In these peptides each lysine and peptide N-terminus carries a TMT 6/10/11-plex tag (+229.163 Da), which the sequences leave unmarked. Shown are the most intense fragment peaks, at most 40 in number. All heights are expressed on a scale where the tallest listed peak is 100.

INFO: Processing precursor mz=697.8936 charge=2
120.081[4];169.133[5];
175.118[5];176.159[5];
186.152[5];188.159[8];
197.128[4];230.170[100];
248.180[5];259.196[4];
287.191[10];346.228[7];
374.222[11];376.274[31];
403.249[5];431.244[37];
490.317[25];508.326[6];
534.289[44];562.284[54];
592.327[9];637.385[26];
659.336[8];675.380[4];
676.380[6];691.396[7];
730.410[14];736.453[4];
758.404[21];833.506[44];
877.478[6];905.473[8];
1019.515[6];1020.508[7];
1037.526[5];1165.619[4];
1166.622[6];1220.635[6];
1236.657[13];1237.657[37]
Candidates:
  GSGMPVFNK 99%
Mods: only the fixed ones; Molecular formula: C57[13C]8H105N13[15N]2O16S; Mass error: -4.8 ppm; Cleavages seen: 8 of 8; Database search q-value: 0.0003; Residues whose order the peaks leave open: none
Marked peaks: 230.170 is cleaved tag, 562.284 is b4, 833.506 is y5, 534.289 is a4, 431.244 is b3, 376.274 is y1, 637.385 is y3, 490.317 is y2, 758.404 is b6, 730.410 is a6, 374.222 is b2, 287.191 is b1, 905.473 is b7, 659.336 is b5, 346.228 is a2, 1019.515 is b8, 877.478 is a7, 403.249 is a3, 169.133 is int. PV-CO, 120.081 is imm. F, 197.128 is int. PV, 259.196 is a1, 736.453 is y4

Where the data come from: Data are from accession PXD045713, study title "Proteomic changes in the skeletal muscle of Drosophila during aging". The material is from Drosophila melanogaster. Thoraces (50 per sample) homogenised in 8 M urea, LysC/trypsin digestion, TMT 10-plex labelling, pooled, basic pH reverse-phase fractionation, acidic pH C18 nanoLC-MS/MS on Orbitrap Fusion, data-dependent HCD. Recorded for this sample: run type: fraction series; strain: w1118; material: thorax (skeletal muscle), male; mixed conditions: age 1 week and 8 weeks; fraction: 4. Cleaved with trypsin. Mass spectrometer: Orbitrap Fusion. Fragmentation method: HCD.